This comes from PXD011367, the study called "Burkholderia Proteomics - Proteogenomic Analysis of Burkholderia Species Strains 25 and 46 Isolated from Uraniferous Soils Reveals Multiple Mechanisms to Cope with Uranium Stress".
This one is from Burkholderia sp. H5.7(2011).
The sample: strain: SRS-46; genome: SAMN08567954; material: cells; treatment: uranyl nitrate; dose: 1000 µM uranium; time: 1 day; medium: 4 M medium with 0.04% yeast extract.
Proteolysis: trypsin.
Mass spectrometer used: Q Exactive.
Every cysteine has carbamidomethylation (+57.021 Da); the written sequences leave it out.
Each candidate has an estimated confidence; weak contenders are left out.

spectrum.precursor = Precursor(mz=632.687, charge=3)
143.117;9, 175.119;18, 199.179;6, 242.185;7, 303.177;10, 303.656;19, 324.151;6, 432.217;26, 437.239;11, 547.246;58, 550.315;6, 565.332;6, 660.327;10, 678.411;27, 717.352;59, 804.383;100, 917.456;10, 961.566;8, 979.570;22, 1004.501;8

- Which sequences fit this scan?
  KIPPEILTSLSGIDEAGR (confidence 99%)

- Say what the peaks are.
  175.12 -> y1 +R; 303.18 -> y3 +AG; 432.22 -> y4 +E; 547.25 -> y5 +D; 660.33 -> y6 +I; 717.35 -> y7 +G; 804.38 -> y8 +S; 917.46 -> y9 +L; 1004.50 -> y10 +S; 242.19 -> b2 +KI; 565.33 -> b5 +PPE; 678.41 -> b6 +I; 979.57 -> b9 +LTS; 961.57 -> b9-H2O; 324.15 -> PPE internal; 437.24 -> IPPE internal